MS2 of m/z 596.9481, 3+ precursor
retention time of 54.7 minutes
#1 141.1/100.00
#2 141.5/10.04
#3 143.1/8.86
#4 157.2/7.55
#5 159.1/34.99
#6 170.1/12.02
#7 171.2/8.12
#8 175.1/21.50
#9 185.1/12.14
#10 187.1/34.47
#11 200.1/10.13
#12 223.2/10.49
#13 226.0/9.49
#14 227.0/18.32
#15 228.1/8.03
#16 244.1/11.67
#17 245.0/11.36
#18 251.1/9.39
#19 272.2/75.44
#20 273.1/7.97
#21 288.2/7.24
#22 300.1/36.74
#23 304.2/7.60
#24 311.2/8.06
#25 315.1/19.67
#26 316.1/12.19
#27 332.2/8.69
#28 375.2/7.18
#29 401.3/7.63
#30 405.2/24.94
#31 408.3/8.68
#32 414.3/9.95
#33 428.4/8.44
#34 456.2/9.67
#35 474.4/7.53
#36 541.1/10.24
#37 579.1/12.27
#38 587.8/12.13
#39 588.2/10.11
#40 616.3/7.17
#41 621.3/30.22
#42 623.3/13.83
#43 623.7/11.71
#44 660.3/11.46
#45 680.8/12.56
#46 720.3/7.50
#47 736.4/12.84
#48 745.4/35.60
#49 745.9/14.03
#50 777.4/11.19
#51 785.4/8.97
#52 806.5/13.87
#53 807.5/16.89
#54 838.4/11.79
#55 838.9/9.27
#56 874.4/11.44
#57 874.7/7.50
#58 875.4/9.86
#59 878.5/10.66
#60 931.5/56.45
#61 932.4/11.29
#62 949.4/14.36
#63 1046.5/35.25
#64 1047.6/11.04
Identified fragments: 175.1 [y1], 304.2 [y2], 405.2 [y3], 621.3 [y5], 311.2 [y5^2+], 720.3 [y6], 777.4 [y7], 874.4 [y8], 931.5 [y9], 1046.5 [y10], 587.8 [y11^2+], 623.3 [y12^2+], 680.8 [y13^2+], 745.4 [y14^2+], 838.4 [y15^2+], 300.1 [b2], 157.2 [y1-H2O], 272.2 [a2], 401.3 [a3], 159.1 [imm. W], 932.4 [y9 13C], 1047.6 [y10 13C]
Best match: LWEDAKDGPGVTDTER - 99%
Modifications: none
Molecular formula: C76H117N21O29
Error: -5.7 ppm
Backbone bonds with an ion: 14 of 15
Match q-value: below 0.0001
Source protein: Uncharacterized protein (AB1Y20_011272, A0AB34INT6)
Residues: 45-60
Taxon: Prymnesium parvum
Measured neutral mass: 1787.822 Da
Residues whose order the peaks leave open: T12-D13

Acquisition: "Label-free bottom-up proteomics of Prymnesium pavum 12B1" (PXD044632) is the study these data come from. The origin of the sample is Prymnesium parvum. Recorded for this sample: strain: 12B1; material: lyophilized cell pellet; extract: tryptic peptides (urea/SDS lysate). Cleavage enzyme: trypsin. Instrument: Orbitrap Fusion; fragmentation: HCD. The fragment scans are low resolution (about ±0.5 m/z).